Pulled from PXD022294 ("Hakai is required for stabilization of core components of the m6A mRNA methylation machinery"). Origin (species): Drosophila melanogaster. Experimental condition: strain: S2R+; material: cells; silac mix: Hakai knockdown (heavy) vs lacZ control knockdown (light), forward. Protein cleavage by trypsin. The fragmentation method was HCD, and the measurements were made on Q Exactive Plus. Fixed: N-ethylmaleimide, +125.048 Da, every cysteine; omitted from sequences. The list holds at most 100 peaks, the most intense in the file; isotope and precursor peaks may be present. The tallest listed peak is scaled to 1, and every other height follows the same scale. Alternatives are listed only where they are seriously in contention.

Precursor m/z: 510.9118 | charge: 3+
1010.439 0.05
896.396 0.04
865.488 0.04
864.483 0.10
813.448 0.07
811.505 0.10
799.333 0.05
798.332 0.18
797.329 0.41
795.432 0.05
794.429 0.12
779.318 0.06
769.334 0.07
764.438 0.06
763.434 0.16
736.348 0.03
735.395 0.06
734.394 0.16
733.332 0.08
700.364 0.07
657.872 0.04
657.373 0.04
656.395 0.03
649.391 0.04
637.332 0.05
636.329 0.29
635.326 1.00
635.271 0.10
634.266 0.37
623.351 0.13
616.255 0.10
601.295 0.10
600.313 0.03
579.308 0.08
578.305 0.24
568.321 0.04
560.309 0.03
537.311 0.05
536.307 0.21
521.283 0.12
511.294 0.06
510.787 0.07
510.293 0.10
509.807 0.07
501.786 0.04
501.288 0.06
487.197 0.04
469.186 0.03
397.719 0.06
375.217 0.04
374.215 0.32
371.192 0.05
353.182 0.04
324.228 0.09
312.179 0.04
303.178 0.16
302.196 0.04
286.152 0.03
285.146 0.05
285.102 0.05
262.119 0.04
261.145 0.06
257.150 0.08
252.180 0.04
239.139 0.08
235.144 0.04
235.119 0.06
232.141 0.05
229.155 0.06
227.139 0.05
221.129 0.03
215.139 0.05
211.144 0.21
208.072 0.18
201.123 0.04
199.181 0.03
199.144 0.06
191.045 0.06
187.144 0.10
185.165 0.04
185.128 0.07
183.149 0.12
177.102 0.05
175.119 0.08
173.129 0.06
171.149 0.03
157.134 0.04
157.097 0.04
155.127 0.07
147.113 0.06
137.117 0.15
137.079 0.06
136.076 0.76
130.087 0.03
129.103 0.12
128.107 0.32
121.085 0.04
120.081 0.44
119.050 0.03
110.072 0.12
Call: HM[Oxidation]TTFYVGGFAAGR - 99%
Modifications: oxidation on M2; Monoisotopic mass: 1529.7085 Da; Intensity explained: 57%; Observed mass: 1529.714 Da
Fragment ions:
y1 +R 175.119
y2 +G 232.141
y3 +A 303.178
y4 +A 374.215
y5 +F 521.283
y5++ 261.145
y6 +G 578.305
y7 +G 635.326
y8 +V 734.394
b2 +HM[Oxidation] 285.102
b4 +TT 487.197
b5 +F 634.266
b6 +Y 797.329
b7 +V 896.396
b9 +GG 1010.439
b4-H2O 469.186
b5-H2O 616.255
b6-CH4SO 733.332
b6-H2O 779.318
a6 769.334
internal VG-CO 129.103
internal VG 157.097
internal GGF 262.119
imm. H 110.072
imm. F 120.081
imm. Y 136.076
imm. F 13C 121.085
imm. Y 13C 137.079
y4 13C 375.217
y6 13C 579.308
b5 13C 635.271
y7 13C 636.329
y7 13C2 637.332
y8 13C 735.395
b6 13C 798.332
b6 13C2 799.333